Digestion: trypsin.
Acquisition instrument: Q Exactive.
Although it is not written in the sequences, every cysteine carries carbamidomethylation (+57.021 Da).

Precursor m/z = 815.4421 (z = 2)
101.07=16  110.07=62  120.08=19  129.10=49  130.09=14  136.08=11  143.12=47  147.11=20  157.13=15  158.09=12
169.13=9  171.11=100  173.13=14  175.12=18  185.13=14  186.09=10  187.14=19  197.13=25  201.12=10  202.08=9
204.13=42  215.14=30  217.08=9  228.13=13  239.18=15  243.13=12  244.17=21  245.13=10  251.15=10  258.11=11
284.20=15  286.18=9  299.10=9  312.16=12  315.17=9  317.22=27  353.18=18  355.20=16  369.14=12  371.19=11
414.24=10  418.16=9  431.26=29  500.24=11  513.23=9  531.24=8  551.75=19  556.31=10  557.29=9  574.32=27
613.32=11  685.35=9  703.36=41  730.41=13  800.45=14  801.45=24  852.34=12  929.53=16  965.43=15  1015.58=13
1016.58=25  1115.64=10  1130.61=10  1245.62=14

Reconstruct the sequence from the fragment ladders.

Neutral precursor mass: 1628.870 Da, from m/z 815.4421 at charge 2+.

y ladder, starting at 19.018 for water plus a proton, read from the C-terminus:
y1 147.11: +128.09 = K
y2 204.13: +57.02 = G
y3 317.22: +113.09 = L/I
y4 431.26: +114.04 = N
y5 574.32: +143.06 = E(+14.02)
y6 703.36: +129.04 = E
y8 929.53: +226.17 = perhaps L/I + L/I
y9 1016.58: +87.05 = S
y10 1130.61: +114.03 = N
y11 1245.62: +115.01 = D
How far from the last y ion to MH+? 384.26 = an unresolved gap

b ions read from the N-terminal end; the starting point is a proton (1.007):
b2 171.11: +170.10 = maybe A + V, or G + L/I; order not shown
b3 284.20: +113.09 = L/I

Given the precursor mass, the b ion at 284.20 and the y ion at 1245.62 break bonds that are 101.06 apart: T

What the steps support is <gap 170.10>LTDNS<gap 226.17>EE[+14.0157]NLGK; they leave the rest open. L is written for L/I.

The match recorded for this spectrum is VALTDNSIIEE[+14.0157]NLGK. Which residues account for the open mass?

VA accounts for the 170.10 gap (calc. 170.106).
II accounts for the 226.17 gap (calc. 226.168).
Calculated mass 1628.862 Da; observed 1628.870 Da.

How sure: 90%
Fragment matches:
* 171.11 = b2
* 129.10 = y1-H2O
* 143.12 = a2
* 204.13 = y2
* 703.36 = y6
* 431.26 = y4
* 574.32 = y5
* 317.22 = y3
* 1016.58 = y9
* 147.11 = y1
* 353.18 = E[+14.0157]NL-H2O internal
* 929.53 = y8
* 284.20 = b3
* 1245.62 = y11
* 130.09 = y1-NH3
* 371.19 = E[+14.0157]NL internal
* 500.24 = IEE[+14.0157]N internal
* 556.31 = y5-H2O
* 414.24 = y4-NH3
* 1130.61 = y10
* 418.16 = TDNS internal
* 315.17 = NSI internal
* 286.18 = ALT internal
* 685.35 = y6-H2O
* 557.29 = y5-NH3